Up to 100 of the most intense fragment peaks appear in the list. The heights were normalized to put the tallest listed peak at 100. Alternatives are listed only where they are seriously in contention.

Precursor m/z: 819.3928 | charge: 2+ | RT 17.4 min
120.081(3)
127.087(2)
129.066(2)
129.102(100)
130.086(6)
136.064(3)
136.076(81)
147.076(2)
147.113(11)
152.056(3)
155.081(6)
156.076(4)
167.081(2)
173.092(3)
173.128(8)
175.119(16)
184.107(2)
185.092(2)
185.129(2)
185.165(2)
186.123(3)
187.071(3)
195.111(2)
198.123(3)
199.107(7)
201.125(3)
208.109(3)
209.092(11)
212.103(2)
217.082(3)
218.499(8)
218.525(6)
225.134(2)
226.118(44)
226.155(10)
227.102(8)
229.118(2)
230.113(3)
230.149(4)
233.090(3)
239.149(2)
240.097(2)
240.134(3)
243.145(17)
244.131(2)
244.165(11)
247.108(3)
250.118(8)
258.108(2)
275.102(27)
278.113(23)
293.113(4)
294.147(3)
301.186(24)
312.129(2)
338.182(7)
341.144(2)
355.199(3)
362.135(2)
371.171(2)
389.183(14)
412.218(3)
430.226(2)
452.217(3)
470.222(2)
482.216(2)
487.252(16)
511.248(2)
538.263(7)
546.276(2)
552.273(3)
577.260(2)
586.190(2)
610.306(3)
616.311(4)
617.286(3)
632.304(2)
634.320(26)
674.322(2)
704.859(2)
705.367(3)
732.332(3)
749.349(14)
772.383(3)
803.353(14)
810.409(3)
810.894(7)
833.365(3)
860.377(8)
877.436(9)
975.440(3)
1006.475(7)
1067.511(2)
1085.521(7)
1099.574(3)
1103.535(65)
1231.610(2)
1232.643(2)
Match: [Acetyl]-SYNKPEKDFGEGPK
Posterior probability: 0.99
Mods: acetylation on the N-terminus
Formula: C73H108N18O25
Mass error: -1.4 ppm
Bonds covered: 12 of 13
Source protein: 40s ribosomal protein-like protein s20 (AA0117_g481, A0A177DWW5)
Precursor neutral mass: 1636.771 Da
Order not fixed by the main ion series: S1-Y2
Assigned peaks: [(120.081, "immonium F"), (127.087, "internal GP-CO"), (129.102, "y1-H2O"), (130.086, "y1-NH3"), (136.076, "immonium Y"), (147.113, "y1"), (155.081, "internal GP"), (187.071, "internal GE"), (199.107, "internal PE-CO"), (209.092, "internal PE-H2O"), (226.155, "y2-H2O"), (227.102, "internal PE"), (243.145, "internal NK"), (244.131, "internal KD"), (244.165, "y2"), (250.118, "internal YN-CO"), (275.102, "b2-H2O"), (278.113, "internal YN"), (293.113, "b2"), (301.186, "y3"), (341.144, "internal GEGP"), (355.199, "internal KPE"), (412.218, "y4-H2O"), (430.226, "y4"), (470.222, "y5-NH3"), (487.252, "y5"), (552.273, "y10²⁺"), (616.311, "y11²⁺"), (617.286, "y6-NH3"), (632.304, "b5"), (634.320, "y6"), (732.332, "y7-NH3"), (749.349, "y7"), (810.894, "p-NH3²⁺"), (877.436, "y8"), (1006.475, "y9"), (1085.521, "y10-H2O"), (1103.535, "y10"), (1231.610, "y11")]

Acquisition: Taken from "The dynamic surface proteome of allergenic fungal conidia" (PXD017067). The sample: organism: Alternaria alternata; material: resting conidia. Digestion enzyme: trypsin. Data acquired on Q Exactive.